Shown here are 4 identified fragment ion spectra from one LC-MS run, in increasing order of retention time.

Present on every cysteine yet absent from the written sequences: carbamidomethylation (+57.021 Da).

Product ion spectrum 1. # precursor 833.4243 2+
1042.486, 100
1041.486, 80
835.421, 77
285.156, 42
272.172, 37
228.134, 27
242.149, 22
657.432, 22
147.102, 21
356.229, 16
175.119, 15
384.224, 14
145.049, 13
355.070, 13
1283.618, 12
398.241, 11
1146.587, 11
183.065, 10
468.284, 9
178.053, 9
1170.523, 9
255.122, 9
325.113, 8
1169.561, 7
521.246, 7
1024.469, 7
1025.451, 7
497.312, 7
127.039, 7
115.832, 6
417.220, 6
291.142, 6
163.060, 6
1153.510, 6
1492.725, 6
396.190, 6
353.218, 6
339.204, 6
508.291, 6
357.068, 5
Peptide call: VQGVLQPGGGGGGGGAGGGAR [high]
Calculated monoisotopic mass: 1664.8343 Da; Order not fixed by the main ion series: V1-Q2, P7-A16, G17-A20
Peak labels: 175.119 is y1+, 228.134 is b2+, 285.156 is b3+, 339.204 is int. LQP, 356.229 is a4+, 384.224 is b4+, 398.241 is int. QGVL, 417.220 is y5+, 497.312 is b5+, 521.246 is y15++, 1041.486 is y15+, 1042.486 is y15+ 13C

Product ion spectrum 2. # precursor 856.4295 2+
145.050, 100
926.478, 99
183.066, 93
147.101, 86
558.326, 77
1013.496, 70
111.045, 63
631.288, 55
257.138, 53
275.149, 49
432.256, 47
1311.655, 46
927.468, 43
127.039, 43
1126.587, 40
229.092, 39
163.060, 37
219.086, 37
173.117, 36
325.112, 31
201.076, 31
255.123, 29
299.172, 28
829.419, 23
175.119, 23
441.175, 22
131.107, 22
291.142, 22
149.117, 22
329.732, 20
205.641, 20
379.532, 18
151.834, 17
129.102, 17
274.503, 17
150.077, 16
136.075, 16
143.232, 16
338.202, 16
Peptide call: NNTAGQLSPVVGGGGGGGGR [high]
Calculated monoisotopic mass: 1710.8398 Da; Order not fixed by the main ion series: T3-A4, G5-Q6
Peak labels: 175.119 is y1+, 229.092 is b2+, 299.172 is int. GQL, 441.175 is b5-NH3+, 631.288 is y9+, 829.419 is y11+, 926.478 is y12+, 1013.496 is y13+, 1126.587 is y14+, 1311.655 is y16+

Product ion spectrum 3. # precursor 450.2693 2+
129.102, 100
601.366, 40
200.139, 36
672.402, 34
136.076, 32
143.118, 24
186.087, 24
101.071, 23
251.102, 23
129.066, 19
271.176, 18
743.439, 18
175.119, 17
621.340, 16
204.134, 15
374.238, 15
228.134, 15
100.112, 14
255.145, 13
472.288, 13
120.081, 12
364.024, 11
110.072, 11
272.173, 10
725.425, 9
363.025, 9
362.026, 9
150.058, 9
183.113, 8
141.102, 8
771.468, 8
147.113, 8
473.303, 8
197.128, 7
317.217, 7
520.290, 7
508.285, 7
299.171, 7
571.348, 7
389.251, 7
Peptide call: GAGLGAVGLGK [high]
Calculated monoisotopic mass: 898.5236 Da; Order not fixed by the main ion series: G1-A2, G5-A6
Peak labels: 101.071 is a2+, 129.066 is b2+, 129.102 is y1-H2O+, 147.113 is y1+, 186.087 is b3+, 204.134 is y2+, 228.134 is int. GLG, 271.176 is a4+, 299.171 is b4+, 317.217 is y3+, 374.238 is y4+, 473.303 is y5+, 508.285 is b7-H2O+, 601.366 is y7+, 771.468 is y9+

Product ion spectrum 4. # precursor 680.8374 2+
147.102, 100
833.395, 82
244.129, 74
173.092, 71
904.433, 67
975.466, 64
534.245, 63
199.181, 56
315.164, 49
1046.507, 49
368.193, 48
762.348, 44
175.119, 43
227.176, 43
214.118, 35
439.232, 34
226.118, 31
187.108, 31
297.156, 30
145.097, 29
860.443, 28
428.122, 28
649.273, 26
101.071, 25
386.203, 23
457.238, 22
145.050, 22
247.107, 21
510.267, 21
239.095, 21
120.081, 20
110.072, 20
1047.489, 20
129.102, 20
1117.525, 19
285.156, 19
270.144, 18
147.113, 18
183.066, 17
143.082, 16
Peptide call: TAAAAAAALDAAGCR [very high]
Calculated monoisotopic mass: 1359.6565 Da; Order not fixed by the main ion series: T1-A2, A11-C14
Peak labels: 143.082 is int. AA, 145.097 is a2+, 173.092 is b2+, 175.119 is y1+, 214.118 is int. AAA, 226.118 is b3-H2O+, 244.129 is b3+, 285.156 is int. AAAA, 297.156 is b4-H2O+, 315.164 is b4+, 368.193 is b5-H2O+, 386.203 is b5+, 439.232 is b6-H2O+, 457.238 is b6+, 510.267 is b7-H2O+, 534.245 is y5+, 649.273 is y6+, 762.348 is y7+, 833.395 is y8+, 904.433 is y9+, 975.466 is y10+, 1046.507 is y11+

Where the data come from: Source species: Chlamydomonas reinhardtii. Recorded for this sample: strain: 21gr (CC-1690, mt+); genotype: wild type; material: cilia. Protein cleavage by trypsin. Fragmentation was carried out by HCD, with Q Exactive HF as the instrument.